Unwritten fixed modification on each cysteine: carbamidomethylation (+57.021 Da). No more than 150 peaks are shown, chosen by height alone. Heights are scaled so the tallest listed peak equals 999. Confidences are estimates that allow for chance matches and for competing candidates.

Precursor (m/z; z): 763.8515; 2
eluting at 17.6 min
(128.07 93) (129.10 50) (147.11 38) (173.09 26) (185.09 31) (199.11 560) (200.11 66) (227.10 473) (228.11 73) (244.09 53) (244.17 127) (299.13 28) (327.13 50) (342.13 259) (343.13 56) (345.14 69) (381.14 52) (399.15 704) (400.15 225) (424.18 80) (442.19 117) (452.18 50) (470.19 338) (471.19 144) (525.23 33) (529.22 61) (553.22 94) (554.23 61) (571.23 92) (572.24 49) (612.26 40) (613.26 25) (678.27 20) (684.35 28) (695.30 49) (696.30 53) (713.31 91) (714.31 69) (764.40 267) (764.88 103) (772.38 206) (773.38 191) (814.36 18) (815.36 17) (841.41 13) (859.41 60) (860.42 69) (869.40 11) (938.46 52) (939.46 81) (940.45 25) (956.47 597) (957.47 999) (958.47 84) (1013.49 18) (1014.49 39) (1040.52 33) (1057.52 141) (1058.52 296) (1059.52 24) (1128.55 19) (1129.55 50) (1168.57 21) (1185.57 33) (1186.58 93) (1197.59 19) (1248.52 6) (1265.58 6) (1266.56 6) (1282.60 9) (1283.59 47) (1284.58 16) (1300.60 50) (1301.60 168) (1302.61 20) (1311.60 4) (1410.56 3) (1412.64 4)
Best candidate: (+26)-AEDGATPSPSNETPK (moderate, 80%)
Fragment ions:
147.11,y1
244.17,y2
772.38,y7
859.41,y8
956.47,y9
1057.52,y10
1128.55,y11
1185.57,y12
1300.60,y13
227.10,b2
342.13,b3
399.15,b4
470.19,b5
571.23,b6
129.10,y1-H2O
841.41,y8-H2O
938.46,y9-H2O
1282.60,y13-H2O
381.14,b4-H2O
452.18,b5-H2O
553.22,b6-H2O
199.11,a2
442.19,a5
173.09,internal AT
185.09,internal PS
244.09,internal NE
299.13,internal PSN
327.13,internal NET-H2O
345.14,internal NET
529.22,internal PSNET
612.26,internal PSPSNE
200.11,a2 M+1
228.11,b2 M+1
343.13,b3 M+1
400.15,b4 M+1
471.19,b5 M+1
554.23,b6-H2O M+1
572.24,b6 M+1
613.26,internal PSPSNE M+1
773.38,y7 M+1

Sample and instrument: The sample material stems from Homo sapiens. The digestion used trypsin. Tandem mass spectra were obtained by HCD.